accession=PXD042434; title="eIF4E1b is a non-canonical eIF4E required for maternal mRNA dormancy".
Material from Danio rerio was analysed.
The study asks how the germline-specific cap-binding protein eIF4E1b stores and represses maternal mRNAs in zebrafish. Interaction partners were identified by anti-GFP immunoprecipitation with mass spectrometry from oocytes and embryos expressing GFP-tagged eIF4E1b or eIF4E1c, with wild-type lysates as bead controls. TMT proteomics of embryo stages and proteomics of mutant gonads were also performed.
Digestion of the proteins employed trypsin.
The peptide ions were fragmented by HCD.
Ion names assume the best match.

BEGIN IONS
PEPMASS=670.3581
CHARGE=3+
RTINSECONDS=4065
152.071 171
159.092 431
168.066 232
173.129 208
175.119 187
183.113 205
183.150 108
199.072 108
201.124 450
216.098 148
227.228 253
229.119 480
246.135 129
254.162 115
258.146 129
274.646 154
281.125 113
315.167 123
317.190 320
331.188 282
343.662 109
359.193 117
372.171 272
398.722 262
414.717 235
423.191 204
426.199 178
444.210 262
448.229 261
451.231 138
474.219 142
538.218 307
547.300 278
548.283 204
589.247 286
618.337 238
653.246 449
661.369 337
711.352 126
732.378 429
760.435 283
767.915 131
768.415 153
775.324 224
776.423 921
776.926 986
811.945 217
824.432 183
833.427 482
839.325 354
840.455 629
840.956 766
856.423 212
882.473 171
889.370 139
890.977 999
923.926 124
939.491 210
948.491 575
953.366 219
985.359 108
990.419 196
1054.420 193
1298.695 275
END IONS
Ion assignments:
| m/z | ion |
|---|---|
| 159.092 | Imm-W |
| 175.119 | y1 |
| 201.124 | a2 |
| 216.098 | internal TN |
| 229.119 | b2 |
| 254.162 | internal PR |
| 258.146 | internal AVS |
| 315.167 | internal VTN |
| 448.229 | y3 |
| 547.300 | y4 |
| 618.337 | y5 |
| 732.378 | y6 |
| 767.915 | y14-NH3++ |
| 768.415 | y14-NH3++ isotope |
| 776.423 | y14++ |
| 776.926 | y14++ isotope |
| 811.945 | y15++ |
| 833.427 | y7 |
| 840.455 | y16++ |
| 840.956 | y16++ isotope |
| 890.977 | y17++ |
| 939.491 | y18-H2O++ |
| 948.491 | y18++ |
| 1298.695 | y12 |
Likeliest peptide: LDTGAPRPPATVTNAVSWR, 0.99
PTMs: none
Chemical formula: C88H141N27O27
Precursor mass error: +1.7 ppm
Intensity explained: 54%
Backbone bonds with an ion: 12 of 18
Taxon: Danio rerio
Neutral mass: 2008.052 Da